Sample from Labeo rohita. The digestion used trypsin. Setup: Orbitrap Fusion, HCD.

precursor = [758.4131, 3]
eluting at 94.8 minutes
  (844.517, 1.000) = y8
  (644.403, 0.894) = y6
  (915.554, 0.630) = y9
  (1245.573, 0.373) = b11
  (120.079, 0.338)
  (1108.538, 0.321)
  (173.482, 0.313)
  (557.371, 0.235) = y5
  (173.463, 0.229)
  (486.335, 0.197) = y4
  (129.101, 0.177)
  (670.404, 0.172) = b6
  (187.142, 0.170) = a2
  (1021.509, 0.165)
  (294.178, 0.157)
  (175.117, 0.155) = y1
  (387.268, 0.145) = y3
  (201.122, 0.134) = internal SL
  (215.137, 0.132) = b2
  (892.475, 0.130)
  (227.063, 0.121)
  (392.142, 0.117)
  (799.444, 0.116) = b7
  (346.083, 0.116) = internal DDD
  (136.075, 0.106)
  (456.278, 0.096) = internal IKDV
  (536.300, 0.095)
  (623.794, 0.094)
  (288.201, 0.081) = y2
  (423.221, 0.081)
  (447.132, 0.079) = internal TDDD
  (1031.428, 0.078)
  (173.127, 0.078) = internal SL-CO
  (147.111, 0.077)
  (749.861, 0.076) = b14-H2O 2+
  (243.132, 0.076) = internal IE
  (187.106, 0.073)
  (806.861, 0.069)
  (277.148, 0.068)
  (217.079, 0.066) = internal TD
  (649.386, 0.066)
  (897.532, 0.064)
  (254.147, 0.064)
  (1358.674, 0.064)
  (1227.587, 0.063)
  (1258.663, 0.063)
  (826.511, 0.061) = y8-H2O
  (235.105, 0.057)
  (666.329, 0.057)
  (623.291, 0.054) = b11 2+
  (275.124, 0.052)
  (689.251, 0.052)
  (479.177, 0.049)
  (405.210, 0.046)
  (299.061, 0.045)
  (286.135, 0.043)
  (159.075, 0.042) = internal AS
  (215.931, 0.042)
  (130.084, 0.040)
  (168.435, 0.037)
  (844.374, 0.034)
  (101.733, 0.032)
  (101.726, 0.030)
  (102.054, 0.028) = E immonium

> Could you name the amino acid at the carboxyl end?
Arginine (R).

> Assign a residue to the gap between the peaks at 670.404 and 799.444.
Measured gap 129.040 versus residue mass 129.043: a match to glutamate (E).

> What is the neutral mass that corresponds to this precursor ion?
It is 2272.217 Da, since (m/z − 1.00728) × 3 gives that value.

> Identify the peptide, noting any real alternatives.
TIKDVIETDDDLASLSAVVLR (99%)